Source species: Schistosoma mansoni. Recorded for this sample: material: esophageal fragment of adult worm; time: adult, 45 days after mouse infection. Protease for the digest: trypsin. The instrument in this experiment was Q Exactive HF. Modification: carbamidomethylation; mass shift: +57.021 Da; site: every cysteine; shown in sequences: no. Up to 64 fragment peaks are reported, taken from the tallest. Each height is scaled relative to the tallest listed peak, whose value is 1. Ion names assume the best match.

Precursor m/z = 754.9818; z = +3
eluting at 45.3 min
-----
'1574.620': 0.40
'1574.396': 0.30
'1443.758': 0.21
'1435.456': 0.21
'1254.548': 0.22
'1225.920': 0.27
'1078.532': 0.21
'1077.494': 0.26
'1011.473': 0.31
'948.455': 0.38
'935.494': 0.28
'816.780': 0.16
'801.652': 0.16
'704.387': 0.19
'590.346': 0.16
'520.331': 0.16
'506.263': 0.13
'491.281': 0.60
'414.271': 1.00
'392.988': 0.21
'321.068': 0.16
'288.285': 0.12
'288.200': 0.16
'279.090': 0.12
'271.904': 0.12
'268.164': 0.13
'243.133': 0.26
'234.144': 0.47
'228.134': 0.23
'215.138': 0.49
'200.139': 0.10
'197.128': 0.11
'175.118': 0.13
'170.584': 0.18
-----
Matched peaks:
234.144  y2 +SK
491.281  y5 +SGI
590.346  y6 +V
704.387  y7 +N
948.455  y9 +DE
1077.494  y10 +E
243.133  b2 +IE
215.138  a2
Proposed sequence: IETSCFQCCEDENVSGISK (high, 90%)
Modifications: only the fixed ones
Molecular formula: C90H143N25O37S3
Precursor error: -0.1 ppm
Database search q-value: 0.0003
Stretches of unproven order: I1-E2, T3-C9, D11-E12, S15-I17, S18-K19